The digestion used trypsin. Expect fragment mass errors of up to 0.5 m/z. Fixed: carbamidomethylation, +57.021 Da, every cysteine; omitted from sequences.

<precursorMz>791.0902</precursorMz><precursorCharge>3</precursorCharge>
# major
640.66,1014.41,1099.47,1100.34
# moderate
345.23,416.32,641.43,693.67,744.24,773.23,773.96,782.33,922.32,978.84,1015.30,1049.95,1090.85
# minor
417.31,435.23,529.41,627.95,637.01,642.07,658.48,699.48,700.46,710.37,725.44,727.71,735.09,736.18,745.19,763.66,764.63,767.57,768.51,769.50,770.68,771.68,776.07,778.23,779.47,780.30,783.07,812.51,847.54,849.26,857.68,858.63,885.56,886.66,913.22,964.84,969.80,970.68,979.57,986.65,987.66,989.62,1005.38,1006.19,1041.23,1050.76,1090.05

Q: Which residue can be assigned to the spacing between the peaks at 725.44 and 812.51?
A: The distance between the peaks is 87.07, which fits the residue mass of serine (S), 87.03.

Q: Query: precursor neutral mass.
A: 2370.249 Da = 3 × (m/z − 1.00728).

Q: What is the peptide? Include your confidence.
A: DRPTAALSPFSELTVQELAAVR
ID confidence: 0.99

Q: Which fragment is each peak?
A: 345.23 y3 | 416.32 y4 | 417.31 y4 M+1 | 529.41 y5 | 627.95 b12-H2O++ | 637.01 b12++ | 658.48 y6 | 693.67 b13++ | 725.44 b7 | 735.09 b14-H2O++ | 744.24 b14++ | 768.51 y7-H2O | 769.50 y7-NH3 | 812.51 b8 | 857.68 b16++ | 885.56 y8 | 886.66 y8 M+1 | 922.32 b17++ | 969.80 b18-H2O++ | 978.84 b18++ | 986.65 y9 | 987.66 y9 M+1 | 1014.41 b19++ | 1049.95 b20++ | 1099.47 b21++

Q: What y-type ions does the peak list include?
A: y3, y4, y5, y6, y8 and y9.

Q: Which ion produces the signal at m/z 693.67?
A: m/z 693.67 corresponds to b13++, i.e. the first 13 residues (DRPTAALSPFSEL), charge 2+.

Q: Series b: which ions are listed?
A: b7, b8, b12, b13, b14, b16, b17, b18, b19, b20 and b21.